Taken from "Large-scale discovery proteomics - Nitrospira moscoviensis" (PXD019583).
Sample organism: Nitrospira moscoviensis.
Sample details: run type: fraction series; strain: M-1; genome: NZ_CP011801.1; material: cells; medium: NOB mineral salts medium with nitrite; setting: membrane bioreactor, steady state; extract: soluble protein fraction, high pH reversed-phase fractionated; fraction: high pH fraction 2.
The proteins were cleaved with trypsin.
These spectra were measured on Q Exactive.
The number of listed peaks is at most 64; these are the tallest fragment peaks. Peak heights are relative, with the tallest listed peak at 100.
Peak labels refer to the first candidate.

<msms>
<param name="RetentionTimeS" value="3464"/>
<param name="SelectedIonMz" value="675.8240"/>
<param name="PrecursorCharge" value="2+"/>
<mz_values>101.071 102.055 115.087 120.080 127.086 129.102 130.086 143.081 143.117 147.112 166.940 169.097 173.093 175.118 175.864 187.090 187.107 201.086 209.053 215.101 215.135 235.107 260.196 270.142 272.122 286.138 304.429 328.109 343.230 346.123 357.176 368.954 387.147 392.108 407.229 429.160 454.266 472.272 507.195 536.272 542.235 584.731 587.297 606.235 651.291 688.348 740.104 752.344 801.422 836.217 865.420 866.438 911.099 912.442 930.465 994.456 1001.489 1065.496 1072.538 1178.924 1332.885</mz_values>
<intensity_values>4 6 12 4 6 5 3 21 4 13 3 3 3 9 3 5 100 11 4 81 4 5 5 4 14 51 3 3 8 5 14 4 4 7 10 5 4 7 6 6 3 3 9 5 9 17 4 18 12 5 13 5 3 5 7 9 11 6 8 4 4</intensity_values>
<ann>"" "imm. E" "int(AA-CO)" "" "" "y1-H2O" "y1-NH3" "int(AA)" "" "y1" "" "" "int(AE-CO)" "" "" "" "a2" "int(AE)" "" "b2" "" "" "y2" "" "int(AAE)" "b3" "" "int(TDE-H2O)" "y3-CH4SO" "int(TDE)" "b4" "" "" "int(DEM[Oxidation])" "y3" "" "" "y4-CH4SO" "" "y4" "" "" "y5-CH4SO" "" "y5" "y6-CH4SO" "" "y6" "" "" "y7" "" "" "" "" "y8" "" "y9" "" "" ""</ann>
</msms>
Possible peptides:
#1 DVAAELTDEM[Oxidation]IK: very high
Molecular formula: C56H95N13O23S | Monoisotopic mass: 1349.6384 Da | Intensity explained: 74% | Bond coverage: 10 of 11 | Organism: Nitrospira moscoviensis | Precursor neutral mass: 1349.633 Da | Stretches of unproven order: D1-V2